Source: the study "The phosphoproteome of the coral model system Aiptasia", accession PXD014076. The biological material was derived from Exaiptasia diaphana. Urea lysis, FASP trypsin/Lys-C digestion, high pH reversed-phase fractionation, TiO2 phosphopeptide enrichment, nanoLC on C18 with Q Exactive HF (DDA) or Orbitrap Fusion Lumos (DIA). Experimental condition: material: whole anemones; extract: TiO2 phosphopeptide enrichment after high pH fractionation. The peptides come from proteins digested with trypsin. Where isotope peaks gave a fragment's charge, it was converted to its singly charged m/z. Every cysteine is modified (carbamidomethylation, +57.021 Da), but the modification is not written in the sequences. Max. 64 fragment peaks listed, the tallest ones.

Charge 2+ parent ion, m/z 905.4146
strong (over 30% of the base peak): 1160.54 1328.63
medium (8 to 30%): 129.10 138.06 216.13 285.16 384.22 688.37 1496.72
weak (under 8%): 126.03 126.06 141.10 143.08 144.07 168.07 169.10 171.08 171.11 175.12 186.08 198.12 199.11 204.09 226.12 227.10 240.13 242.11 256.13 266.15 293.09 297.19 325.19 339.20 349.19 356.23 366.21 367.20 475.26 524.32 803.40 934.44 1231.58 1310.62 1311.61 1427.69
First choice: SKS[Phospho]VPAPEMDNVNVSR, firm, 98%
Mods: phosphorylation on S3
Elemental formula: C71H121N22O29PS
Theoretical neutral mass: 1808.8128 Da
Precursor mass error: +1.0 ppm
Matched intensity: 72%
Bond coverage: 10 of 15
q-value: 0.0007
From protein: Death domain-containing protein (A0A913XDV9)
Protein's organism: Exaiptasia diaphana
Neutral mass: 1808.815 Da
Annotation: 175.12 (y1), 475.26 (y4), 688.37 (y6), 803.40 (y7), 934.44 (y8), 1160.54 (y10), 1231.58 (y11), 1328.63 (y12), 1427.69 (y13), 216.13 (b2), 1310.62 (y12-H2O), 1311.61 (y12-NH3), 1496.72 (y14-H3PO4), 198.12 (b2-H2O), 199.11 (b2-NH3), 285.16 (b3-H3PO4), 384.22 (b4-H3PO4), 141.10 (int(PA-CO)), 169.10 (int(PA)), 227.10 (int(PE))